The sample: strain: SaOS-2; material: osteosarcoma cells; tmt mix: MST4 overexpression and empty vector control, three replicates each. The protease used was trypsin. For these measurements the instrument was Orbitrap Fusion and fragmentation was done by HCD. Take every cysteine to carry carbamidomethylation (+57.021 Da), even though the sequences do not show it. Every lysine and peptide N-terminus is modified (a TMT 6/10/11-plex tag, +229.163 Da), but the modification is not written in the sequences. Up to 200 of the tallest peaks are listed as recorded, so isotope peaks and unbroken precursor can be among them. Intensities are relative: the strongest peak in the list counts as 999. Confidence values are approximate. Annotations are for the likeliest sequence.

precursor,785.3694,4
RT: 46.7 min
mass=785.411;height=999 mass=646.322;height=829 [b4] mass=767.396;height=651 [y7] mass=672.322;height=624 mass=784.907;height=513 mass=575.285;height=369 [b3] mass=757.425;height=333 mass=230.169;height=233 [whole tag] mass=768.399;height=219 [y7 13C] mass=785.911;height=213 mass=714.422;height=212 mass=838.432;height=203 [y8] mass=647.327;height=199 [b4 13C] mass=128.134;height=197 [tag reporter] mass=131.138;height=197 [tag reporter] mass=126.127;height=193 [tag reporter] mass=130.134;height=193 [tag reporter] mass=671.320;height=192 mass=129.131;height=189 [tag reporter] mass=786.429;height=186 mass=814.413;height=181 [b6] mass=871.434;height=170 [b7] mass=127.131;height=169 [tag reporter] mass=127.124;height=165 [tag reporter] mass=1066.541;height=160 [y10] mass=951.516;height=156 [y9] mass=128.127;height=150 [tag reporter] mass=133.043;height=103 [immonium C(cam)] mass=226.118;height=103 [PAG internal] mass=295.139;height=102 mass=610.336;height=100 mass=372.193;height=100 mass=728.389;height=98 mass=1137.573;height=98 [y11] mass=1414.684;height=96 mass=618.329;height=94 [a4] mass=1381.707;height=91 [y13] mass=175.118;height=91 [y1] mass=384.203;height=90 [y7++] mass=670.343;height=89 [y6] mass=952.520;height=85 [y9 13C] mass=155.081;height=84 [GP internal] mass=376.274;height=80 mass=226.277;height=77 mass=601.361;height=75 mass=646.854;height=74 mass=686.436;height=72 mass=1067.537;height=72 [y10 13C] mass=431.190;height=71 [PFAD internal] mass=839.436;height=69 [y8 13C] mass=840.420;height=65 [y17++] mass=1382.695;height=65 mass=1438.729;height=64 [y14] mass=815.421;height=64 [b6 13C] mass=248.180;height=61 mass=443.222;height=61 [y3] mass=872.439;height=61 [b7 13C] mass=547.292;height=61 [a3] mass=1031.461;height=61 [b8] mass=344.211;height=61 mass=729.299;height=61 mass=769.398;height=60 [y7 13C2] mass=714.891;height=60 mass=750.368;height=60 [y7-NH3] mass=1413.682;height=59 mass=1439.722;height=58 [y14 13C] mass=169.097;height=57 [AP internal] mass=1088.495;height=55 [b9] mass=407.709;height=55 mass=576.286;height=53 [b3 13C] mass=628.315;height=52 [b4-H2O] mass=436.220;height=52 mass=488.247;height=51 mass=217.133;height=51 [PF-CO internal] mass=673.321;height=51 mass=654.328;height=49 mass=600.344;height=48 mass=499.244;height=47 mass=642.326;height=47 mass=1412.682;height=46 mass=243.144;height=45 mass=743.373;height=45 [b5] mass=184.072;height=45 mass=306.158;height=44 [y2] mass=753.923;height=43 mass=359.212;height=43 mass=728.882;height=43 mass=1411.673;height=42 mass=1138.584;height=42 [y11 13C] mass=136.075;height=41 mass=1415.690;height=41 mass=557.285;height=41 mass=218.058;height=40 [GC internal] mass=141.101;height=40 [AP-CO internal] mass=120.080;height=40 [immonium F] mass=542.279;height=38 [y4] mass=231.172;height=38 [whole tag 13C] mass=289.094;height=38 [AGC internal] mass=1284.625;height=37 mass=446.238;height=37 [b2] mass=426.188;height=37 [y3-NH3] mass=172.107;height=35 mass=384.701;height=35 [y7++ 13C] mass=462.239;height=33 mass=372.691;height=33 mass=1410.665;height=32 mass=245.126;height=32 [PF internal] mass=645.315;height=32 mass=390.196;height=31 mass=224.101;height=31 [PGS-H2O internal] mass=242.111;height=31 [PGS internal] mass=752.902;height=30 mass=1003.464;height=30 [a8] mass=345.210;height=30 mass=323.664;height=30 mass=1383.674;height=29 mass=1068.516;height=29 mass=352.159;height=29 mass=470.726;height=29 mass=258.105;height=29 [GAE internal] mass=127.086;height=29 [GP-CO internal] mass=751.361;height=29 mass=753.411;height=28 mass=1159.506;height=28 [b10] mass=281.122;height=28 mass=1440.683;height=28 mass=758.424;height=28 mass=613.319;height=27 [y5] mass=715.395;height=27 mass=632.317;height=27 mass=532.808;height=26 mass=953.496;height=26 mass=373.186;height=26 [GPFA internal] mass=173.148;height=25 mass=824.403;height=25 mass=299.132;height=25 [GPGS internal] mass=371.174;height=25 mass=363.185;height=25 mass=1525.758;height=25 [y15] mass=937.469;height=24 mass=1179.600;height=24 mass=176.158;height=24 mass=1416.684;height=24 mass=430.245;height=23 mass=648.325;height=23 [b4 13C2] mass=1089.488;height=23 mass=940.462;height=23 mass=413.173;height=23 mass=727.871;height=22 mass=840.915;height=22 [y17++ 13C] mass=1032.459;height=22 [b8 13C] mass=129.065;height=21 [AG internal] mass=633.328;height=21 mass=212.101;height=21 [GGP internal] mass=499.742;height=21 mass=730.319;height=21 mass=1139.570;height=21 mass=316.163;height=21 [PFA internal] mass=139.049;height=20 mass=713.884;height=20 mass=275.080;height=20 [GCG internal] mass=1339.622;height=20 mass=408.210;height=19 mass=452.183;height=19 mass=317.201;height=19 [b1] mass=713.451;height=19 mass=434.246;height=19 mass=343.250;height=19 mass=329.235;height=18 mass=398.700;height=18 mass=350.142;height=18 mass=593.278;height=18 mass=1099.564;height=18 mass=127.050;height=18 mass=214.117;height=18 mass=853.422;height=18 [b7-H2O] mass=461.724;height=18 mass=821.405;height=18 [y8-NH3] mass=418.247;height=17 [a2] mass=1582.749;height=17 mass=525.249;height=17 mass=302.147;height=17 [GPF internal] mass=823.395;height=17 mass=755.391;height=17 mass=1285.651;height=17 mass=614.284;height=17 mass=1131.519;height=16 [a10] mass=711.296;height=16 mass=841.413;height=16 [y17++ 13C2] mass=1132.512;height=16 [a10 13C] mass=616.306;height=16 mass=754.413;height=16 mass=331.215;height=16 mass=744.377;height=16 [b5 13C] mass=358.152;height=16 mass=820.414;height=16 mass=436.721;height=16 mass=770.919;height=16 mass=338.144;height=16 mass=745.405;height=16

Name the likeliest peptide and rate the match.
#1 SEEAPAGCGAEGGGPGSGPFADLAPGAVHMR: 99%